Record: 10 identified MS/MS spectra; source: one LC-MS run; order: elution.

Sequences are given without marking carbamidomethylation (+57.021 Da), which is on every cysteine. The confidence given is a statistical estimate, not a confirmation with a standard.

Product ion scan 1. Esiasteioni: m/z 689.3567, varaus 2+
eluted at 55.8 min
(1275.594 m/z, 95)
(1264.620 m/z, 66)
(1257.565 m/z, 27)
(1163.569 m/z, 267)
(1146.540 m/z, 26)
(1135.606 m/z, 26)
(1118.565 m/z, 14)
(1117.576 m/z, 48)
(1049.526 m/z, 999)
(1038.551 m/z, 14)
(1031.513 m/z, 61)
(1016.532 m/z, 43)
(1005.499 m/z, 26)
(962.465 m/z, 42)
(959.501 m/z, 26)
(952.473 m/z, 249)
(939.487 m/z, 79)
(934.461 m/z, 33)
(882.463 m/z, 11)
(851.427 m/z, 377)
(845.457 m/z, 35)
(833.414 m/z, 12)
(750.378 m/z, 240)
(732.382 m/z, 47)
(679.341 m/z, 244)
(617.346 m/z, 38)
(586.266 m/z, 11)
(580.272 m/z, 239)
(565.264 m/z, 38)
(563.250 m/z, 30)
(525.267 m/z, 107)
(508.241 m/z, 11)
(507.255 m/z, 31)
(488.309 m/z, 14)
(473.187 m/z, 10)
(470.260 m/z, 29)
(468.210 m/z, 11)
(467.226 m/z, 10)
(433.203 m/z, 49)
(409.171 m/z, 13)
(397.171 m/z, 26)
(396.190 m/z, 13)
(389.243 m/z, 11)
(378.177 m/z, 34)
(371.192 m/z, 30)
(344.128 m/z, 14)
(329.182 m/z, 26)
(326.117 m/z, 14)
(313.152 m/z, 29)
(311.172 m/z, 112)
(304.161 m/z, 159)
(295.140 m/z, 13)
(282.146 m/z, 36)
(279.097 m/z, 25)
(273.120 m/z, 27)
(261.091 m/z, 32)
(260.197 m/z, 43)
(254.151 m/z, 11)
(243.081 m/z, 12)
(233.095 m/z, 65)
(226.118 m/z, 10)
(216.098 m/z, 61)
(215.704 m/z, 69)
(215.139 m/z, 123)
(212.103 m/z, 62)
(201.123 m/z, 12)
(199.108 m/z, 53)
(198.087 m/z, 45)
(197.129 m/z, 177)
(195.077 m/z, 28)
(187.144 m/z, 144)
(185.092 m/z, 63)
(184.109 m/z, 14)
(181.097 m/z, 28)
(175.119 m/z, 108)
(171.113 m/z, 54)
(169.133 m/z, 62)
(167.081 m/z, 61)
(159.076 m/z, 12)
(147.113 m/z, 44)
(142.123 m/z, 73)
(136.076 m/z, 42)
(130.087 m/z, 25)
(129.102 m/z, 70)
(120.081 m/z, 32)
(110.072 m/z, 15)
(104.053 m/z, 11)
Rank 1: ITNPTTAVFEER
Reliability: very high
PTMs: none
Chemical formula: C60H96N16O21
Intensity explained: 72%
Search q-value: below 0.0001
From protein: O-acetylhomoserine aminocarboxypropyltransferase/cysteine synthase (IGS65_002430, A0AAX1K3H3)
Species: Streptococcus mutans
Precursor neutral mass: 1376.699 Da
Annotated peaks:
120.081  immonium F
171.113  internal AV
175.119  y1
181.097  internal PT-H2O
184.109  internal NP-CO
187.144  a2
197.129  b2-H2O
198.087  internal TN-H2O
199.108  internal PT
212.103  internal NP
215.139  b2
216.098  internal TN
295.140  internal TNP-H2O
304.161  y2
311.172  b3-H2O
313.152  internal TNP
329.182  b3
371.192  internal PTTA
433.203  y3
470.260  internal PTTAV
525.267  y9 2+
563.250  y4-NH3
580.272  y4
679.341  y5
750.378  y6
833.414  y7-H2O
851.427  y7
934.461  y8-H2O
952.473  y8
1031.513  y9-H2O
1049.526  y9
1146.540  y10-NH3
1163.569  y10
1264.620  y11

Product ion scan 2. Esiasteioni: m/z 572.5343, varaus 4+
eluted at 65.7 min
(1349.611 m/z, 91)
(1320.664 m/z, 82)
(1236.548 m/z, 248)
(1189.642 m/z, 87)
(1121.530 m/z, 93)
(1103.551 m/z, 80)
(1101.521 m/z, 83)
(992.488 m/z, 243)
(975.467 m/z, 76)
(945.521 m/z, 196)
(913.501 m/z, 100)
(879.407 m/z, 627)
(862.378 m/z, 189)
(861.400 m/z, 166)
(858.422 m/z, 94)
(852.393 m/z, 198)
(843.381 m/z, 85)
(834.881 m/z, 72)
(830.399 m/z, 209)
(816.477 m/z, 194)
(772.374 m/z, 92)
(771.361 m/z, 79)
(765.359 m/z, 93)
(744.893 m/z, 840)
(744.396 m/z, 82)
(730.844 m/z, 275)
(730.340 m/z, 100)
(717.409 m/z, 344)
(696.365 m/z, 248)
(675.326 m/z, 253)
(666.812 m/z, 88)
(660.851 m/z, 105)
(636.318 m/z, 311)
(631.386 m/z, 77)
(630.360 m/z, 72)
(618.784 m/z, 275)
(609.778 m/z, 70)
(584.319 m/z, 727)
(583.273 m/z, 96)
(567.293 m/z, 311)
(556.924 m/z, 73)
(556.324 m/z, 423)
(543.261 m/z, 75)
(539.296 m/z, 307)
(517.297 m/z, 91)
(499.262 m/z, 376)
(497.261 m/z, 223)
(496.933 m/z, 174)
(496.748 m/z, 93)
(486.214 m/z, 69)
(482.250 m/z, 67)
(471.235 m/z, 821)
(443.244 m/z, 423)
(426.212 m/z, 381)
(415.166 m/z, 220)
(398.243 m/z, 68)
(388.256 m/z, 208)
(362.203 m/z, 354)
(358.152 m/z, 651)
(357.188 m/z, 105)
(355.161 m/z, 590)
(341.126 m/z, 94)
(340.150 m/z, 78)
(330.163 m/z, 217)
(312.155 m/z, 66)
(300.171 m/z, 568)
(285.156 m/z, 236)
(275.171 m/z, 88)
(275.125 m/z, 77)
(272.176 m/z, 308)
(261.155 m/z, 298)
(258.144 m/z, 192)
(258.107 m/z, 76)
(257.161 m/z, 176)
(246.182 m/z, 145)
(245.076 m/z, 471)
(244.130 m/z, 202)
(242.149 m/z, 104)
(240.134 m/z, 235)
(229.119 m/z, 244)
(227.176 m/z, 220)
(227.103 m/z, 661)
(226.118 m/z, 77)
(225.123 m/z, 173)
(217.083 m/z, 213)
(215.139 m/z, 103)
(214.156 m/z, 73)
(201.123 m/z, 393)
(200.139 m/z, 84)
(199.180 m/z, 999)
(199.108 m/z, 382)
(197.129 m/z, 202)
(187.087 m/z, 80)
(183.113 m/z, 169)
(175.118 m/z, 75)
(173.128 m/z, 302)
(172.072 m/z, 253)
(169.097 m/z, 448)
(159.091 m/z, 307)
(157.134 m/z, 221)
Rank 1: IWGNIPEQLDEINEHHTNK
Reliability: very high
PTMs: none
Chemical formula: C100H151N29O33
Intensity explained: 43%
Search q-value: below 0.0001
From protein: Glycerol-3-phosphate dehydrogenase [NAD(P)+] (gpsA, Q93D83)
Species: Streptococcus mutans
Precursor neutral mass: 2286.108 Da
Annotated peaks:
159.091  immonium W
244.130  y2-NH3
261.155  y2
272.176  a2
285.156  internal GNI
300.171  b2
355.161  internal PEQ
357.188  b3
358.152  internal WGN
362.203  y3
471.235  b4
496.748  y8 2+
499.262  y4
556.324  a5
567.293  b5-NH3
583.273  internal PEQLD
584.319  b5
609.778  y10-H2O 2+
618.784  y10 2+
636.318  y5
666.812  y11-NH3 2+
675.326  y11 2+
730.340  y12-H2O 2+
730.844  y12-NH3 2+
765.359  y6
852.393  y14 2+
861.400  y7-H2O
862.378  y7-NH3
879.407  y7
975.467  y8-NH3
992.488  y8
1121.530  y9
1236.548  y10
Probable second peptide in the scan: IIPAMDKEVSLELQK [z=3] - b2 227.176, y2 275.171, y3 388.256, y4 517.297, y6 717.409, y7 816.477, y8 945.521

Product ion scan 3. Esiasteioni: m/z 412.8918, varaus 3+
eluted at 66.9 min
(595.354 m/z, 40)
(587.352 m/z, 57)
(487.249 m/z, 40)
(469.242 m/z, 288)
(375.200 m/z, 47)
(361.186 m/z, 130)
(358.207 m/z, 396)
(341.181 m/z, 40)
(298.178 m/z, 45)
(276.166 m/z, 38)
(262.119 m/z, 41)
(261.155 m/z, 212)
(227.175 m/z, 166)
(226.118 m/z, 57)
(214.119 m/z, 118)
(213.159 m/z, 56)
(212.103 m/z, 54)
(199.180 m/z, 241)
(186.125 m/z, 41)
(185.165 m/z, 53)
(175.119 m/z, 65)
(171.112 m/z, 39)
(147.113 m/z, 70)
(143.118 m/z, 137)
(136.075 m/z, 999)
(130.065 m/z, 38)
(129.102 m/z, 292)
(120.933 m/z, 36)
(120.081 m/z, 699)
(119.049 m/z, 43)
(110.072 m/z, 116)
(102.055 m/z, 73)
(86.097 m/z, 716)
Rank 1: LIVNFYEPNK
Reliability: very high
PTMs: none
Chemical formula: C59H89N13O16
Intensity explained: 87%
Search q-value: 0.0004
From protein: Peptide cleavage/export ABC transporter (IGS65_006450, A0AAX1K0V4)
Species: Streptococcus mutans
Precursor neutral mass: 1235.654 Da
Annotated peaks:
86.097  immonium L/I
102.055  immonium E
120.081  immonium F
129.102  y1-H2O
136.075  immonium Y
147.113  y1
185.165  internal IV-CO
186.125  internal VN-CO
199.180  a2
212.103  internal PN
213.159  internal IV
214.119  internal VN
227.175  b2
261.155  y2
262.119  internal NF
341.181  y3-NH3
358.207  y3
361.186  internal VNF
469.242  y4-H2O
487.249  y4
587.352  b5

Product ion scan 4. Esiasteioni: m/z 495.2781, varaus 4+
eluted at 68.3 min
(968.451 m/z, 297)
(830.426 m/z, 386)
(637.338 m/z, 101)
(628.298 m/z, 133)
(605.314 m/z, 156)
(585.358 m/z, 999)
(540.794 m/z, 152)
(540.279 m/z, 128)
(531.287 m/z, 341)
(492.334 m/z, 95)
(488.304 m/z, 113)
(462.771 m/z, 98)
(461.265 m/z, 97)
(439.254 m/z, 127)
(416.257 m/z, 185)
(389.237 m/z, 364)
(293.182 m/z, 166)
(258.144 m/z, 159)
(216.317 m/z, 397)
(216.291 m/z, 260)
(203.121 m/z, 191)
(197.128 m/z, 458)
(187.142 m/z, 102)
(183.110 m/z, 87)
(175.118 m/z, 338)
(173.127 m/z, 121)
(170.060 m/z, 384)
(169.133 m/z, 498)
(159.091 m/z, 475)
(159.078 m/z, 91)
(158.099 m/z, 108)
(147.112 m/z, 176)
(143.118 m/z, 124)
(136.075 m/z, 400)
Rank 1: LKHLPSEFQEALPVLEK
Reliability: high
PTMs: none
Chemical formula: C92H148N22O26
Intensity explained: 30%
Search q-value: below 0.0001
From protein: CCA-adding enzyme (cca, Q8DUL8)
Species: Streptococcus mutans
Precursor neutral mass: 1977.083 Da
Annotated peaks:
147.112  y1
258.144  y2-H2O
293.182  y5 2+
389.237  y3
439.254  internal PVLE
488.304  y4
492.334  b4
540.794  b9 2+
585.358  y5
605.314  b10 2+

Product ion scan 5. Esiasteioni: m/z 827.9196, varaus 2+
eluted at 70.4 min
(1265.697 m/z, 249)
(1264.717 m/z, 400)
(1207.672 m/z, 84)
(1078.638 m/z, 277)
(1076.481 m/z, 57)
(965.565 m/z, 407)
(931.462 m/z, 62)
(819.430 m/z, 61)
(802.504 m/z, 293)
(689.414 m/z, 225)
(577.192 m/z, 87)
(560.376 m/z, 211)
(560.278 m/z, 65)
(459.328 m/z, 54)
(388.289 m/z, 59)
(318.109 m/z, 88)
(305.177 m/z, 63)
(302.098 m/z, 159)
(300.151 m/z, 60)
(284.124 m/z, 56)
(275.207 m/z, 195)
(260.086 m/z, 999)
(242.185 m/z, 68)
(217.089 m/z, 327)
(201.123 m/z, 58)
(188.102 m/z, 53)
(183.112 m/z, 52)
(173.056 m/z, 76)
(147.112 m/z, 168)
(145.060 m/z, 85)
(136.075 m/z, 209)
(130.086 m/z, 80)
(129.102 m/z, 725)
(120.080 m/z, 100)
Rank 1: SGDMGELYLETALKK
Reliability: very high
PTMs: none
Chemical formula: C72H119N17O25S
Intensity explained: 77%
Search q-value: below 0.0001
From protein: Type-2 restriction enzyme (SMU_506, Q8DVI2)
Species: Streptococcus mutans
Precursor neutral mass: 1653.825 Da
Annotated peaks:
129.102  y1-H2O
130.086  y1-NH3
136.075  immonium Y
145.060  b2
147.112  y1
173.056  internal GD
242.185  internal LK
260.086  b3
275.207  y2
318.109  internal MGE
388.289  y3
459.328  y4
560.376  y5
577.192  b6
689.414  y6
802.504  y7
965.565  y8
1078.638  y9
1207.672  y10
1264.717  y11

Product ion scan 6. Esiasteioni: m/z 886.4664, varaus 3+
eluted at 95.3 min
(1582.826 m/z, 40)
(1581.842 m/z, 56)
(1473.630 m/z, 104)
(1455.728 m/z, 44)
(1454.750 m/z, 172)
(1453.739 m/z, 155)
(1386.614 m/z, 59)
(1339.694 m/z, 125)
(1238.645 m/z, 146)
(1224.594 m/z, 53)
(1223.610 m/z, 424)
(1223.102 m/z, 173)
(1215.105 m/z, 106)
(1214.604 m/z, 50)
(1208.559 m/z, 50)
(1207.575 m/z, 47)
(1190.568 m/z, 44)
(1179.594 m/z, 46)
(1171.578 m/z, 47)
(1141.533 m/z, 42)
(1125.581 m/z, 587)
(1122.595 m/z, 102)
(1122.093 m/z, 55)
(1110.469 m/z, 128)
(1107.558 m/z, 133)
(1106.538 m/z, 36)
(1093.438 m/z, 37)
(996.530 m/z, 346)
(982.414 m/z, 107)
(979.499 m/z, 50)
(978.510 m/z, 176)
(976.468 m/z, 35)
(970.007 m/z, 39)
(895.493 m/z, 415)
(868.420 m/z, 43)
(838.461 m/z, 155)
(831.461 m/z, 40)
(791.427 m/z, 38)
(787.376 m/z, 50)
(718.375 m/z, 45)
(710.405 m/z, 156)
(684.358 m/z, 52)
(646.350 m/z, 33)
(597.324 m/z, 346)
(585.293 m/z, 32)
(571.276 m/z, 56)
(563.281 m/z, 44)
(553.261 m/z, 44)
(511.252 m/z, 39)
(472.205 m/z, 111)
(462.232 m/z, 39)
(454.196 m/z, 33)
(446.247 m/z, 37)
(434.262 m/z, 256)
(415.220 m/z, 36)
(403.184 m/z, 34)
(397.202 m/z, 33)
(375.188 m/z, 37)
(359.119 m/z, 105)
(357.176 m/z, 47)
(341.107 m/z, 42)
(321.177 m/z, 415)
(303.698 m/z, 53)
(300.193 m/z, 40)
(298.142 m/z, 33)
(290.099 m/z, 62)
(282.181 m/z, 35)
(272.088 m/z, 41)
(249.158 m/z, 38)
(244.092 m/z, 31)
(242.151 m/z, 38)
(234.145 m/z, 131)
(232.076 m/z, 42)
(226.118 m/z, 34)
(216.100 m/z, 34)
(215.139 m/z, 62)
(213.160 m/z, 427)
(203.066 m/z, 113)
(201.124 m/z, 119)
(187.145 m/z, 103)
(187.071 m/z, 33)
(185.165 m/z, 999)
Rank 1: VLSDSSISSSLKNTIETGGALYISSK
Reliability: very high
PTMs: none
Chemical formula: C114H193N29O43
Intensity explained: 79%
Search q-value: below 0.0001
From protein: Carbohydrate-binding domain-containing protein (IGS65_007965, A0AAX1K1I4)
Species: Streptococcus mutans
Precursor neutral mass: 2656.377 Da
Annotated peaks:
185.165  a2
187.145  internal TI-CO
201.124  internal LS
203.066  internal SD
213.160  b2
215.139  internal TI
216.100  internal NT
234.145  y2
242.151  internal GAL
272.088  internal SDS-H2O
282.181  b3-H2O
290.099  internal SDS
300.193  b3
321.177  y3
375.188  internal SSIS
397.202  b4-H2O
403.184  internal LSDS
415.220  b4
434.262  y4
571.276  b6-H2O
597.324  y5
684.358  b7-H2O
710.405  y6
718.375  y14-H2O 2+
791.427  y15 2+
838.461  y8
895.493  y9
970.007  y19-NH3 2+
978.510  y19 2+
979.499  y10-NH3
996.530  y10
1107.558  y11-H2O
1122.093  y22 2+
1122.595  y22 2+ iso1
1125.581  y11
1179.594  y23 2+
1214.604  y24-NH3 2+
1215.105  y24-NH3 2+ iso1
1223.102  y24 2+
1223.610  y24 2+ iso1
1238.645  y12
1339.694  y13
1453.739  y14
1454.750  y14 iso1
1581.842  y15

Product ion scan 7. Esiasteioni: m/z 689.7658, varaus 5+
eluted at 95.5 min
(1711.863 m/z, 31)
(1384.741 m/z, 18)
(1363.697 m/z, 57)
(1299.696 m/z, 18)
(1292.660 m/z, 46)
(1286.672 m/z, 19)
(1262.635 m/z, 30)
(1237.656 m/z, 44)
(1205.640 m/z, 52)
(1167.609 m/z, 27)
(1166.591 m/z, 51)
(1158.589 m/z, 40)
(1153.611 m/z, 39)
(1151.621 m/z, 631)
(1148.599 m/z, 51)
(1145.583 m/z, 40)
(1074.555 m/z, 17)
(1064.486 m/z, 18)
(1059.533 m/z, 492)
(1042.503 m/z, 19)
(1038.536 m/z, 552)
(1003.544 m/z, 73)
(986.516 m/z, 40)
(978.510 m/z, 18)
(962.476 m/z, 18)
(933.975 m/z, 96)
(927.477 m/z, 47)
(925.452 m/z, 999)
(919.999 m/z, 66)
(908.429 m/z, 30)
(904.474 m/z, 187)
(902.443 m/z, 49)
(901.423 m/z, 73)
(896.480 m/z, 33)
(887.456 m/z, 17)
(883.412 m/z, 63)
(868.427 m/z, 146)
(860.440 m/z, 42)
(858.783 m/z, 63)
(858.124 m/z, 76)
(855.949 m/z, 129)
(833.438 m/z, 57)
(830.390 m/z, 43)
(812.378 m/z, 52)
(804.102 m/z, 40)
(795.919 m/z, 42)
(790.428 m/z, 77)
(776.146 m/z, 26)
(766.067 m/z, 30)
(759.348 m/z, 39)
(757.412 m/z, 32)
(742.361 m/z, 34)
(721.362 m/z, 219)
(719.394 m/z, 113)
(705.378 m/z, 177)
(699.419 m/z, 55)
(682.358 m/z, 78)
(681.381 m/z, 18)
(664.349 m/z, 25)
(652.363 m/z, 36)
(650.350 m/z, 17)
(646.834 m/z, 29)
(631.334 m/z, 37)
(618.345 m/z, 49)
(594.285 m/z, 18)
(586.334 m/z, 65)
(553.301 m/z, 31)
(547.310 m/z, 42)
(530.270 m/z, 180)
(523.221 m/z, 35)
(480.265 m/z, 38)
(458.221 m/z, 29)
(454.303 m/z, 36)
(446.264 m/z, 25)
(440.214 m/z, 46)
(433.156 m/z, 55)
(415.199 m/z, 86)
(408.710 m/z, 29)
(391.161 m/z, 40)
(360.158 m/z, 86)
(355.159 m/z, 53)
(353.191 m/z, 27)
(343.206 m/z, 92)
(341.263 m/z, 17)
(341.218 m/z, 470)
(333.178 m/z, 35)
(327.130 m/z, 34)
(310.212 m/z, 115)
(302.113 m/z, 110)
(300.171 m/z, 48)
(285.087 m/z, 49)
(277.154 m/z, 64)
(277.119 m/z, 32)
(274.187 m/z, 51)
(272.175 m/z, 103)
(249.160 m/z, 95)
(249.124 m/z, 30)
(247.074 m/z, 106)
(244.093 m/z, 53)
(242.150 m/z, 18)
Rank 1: LTLWDMIYINETIKPETPKVPEQPQHPAR
Reliability: high
PTMs: none
Chemical formula: C157H246N40O45S
Intensity explained: 24%
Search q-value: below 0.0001
From protein: Dextranase (dexA, Q54443)
Species: Streptococcus mutans
Precursor neutral mass: 3443.793 Da
Annotated peaks:
310.212  b3-H2O
343.206  y3
353.191  y6 2+
355.159  internal PEQ
360.158  internal DMI
408.710  y7-NH3 2+
415.199  internal LWD
458.221  internal INET
480.265  y4
523.221  internal DMIY
530.270  y9 2+
652.363  internal PETPKV
705.378  y6
742.361  b6-H2O
766.067  y20 3+
833.438  y7
855.949  y15 2+
858.124  y22 3+
919.999  y16 2+
962.476  y8
1042.503  y9-NH3
1059.533  y9
1148.599  y20 2+
1158.589  y10
1286.672  y11

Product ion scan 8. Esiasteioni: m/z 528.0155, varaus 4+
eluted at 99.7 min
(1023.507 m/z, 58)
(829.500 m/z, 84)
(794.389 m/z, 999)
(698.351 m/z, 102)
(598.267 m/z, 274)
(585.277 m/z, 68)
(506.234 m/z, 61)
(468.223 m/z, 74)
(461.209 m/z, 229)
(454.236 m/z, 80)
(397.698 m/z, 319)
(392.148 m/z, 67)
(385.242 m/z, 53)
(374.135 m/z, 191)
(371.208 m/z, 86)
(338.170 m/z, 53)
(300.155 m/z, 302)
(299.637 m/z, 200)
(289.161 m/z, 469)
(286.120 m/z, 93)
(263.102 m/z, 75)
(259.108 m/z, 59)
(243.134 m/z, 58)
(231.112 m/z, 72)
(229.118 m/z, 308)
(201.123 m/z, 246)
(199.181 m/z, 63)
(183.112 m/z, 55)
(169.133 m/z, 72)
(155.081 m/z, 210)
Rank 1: IDAIPGMIEFDIPVHGDNR
Reliability: high
PTMs: none
Chemical formula: C93H145N25O29S
Intensity explained: 79%
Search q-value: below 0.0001
Precursor neutral mass: 2108.033 Da
Annotated peaks:
155.081  internal PG
201.123  a2
229.118  b2
243.134  internal IE
263.102  internal FD
286.120  internal PGM
289.161  y2
299.637  y5 2+
300.155  b3
397.698  y7 2+
454.236  y8 2+
461.209  y4
506.234  internal PVHGD
598.267  y5
698.351  b7
794.389  y7

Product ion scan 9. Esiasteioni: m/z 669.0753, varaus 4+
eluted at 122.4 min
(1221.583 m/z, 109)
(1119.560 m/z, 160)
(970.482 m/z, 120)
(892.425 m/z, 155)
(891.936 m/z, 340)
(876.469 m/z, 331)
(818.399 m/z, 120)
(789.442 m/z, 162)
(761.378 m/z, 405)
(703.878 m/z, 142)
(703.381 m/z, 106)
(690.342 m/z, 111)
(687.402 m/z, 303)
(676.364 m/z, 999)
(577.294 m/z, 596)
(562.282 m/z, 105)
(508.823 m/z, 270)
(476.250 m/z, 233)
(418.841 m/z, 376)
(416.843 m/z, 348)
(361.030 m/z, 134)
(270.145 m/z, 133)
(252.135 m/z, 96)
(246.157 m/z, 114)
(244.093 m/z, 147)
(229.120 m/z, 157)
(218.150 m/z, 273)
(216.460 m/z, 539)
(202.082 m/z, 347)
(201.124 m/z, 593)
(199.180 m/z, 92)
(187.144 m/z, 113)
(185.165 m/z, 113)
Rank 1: SNPATYTGVFDDIRDLFAQTNEAK
Reliability: high
PTMs: none
Chemical formula: C117H177N31O41
Intensity explained: 33%
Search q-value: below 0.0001
From protein: UvrABC system protein A (uvrA, P72481)
Species: Streptococcus mutans
Precursor neutral mass: 2672.272 Da
Annotated peaks:
201.124  y2-NH3
202.082  b2
218.150  y2
252.135  internal PAT-H2O
270.145  internal PAT
562.282  y5
690.342  y6
703.381  y12 2+
703.878  y12 2+ iso1
761.378  y7
818.399  y14 2+
891.936  y15 2+
Probable second peptide in the scan: DLTTDLLINESIVTTEAR [z=3] - b2 229.120, y2 246.157, y5 577.294, y6 676.364, y7 789.442, y10 1119.560

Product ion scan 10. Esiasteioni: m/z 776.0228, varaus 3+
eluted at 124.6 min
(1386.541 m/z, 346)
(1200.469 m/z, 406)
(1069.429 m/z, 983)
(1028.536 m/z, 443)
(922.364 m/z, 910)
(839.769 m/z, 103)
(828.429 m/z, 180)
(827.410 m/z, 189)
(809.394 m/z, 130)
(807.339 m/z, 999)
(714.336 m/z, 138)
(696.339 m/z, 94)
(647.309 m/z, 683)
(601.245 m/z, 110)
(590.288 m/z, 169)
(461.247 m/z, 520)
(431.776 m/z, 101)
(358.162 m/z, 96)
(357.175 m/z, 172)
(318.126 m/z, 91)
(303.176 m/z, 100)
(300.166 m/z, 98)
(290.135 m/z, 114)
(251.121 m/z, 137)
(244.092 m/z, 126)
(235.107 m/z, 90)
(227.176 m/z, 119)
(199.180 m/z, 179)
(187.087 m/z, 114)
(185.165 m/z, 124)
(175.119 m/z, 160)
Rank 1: LLDELNEIWMFDCGEGTQR
Reliability: very high
PTMs: only the fixed ones
Chemical formula: C100H152N26O34S2
Intensity explained: 78%
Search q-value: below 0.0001
From protein: Ribonuclease Z (rnz, Q8DT90)
Species: Streptococcus mutans
Precursor neutral mass: 2325.047 Da
Annotated peaks:
175.119  y1
199.180  a2
227.176  b2
244.092  internal NE
303.176  y2
318.126  internal WM
357.175  internal ELN
358.162  internal LDE
461.247  y4
590.288  y5
647.309  y6
807.339  y7
809.394  b7-H2O
827.410  b7
922.364  y8
1069.429  y9
1200.469  y10
1386.541  y11

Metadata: The sample analysed here came from Streptococcus mutans serotype C. Experimental condition: material: cytoplasmic membrane; medium: Terleckyj defined medium; genotype: srtA deletion. The proteins underwent trypsin digestion. The data come from Q Exactive HF.